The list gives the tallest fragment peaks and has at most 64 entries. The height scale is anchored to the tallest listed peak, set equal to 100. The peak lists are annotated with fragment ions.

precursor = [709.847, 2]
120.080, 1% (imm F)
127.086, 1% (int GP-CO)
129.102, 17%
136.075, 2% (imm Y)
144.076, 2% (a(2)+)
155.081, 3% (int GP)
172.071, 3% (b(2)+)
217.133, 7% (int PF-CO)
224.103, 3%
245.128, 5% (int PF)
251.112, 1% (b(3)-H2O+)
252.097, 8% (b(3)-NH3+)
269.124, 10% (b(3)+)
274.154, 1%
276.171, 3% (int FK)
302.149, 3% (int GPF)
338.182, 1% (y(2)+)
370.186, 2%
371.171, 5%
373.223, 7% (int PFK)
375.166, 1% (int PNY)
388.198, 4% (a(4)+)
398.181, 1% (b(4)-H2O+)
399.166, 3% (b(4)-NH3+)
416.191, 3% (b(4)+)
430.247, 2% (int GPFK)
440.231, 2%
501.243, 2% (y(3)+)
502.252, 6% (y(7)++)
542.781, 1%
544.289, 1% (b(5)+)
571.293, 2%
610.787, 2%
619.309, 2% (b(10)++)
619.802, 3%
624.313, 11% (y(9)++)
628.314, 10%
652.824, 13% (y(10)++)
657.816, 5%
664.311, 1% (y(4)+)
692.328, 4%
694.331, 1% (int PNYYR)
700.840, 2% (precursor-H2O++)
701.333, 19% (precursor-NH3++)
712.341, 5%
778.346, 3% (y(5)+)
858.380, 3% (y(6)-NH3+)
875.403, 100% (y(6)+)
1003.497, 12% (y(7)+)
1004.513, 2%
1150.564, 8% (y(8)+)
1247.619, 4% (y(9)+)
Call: NGPFKPNYYRY (very strong)
Formula: C68H91N17O17
Theoretical neutral mass: 1417.6779 Da
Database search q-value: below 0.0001

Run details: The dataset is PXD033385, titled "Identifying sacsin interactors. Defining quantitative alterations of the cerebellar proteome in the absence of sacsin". Species in the dataset: Homo sapiens and Mus musculus. Digestion was done with trypsin. Fragmented using HCD.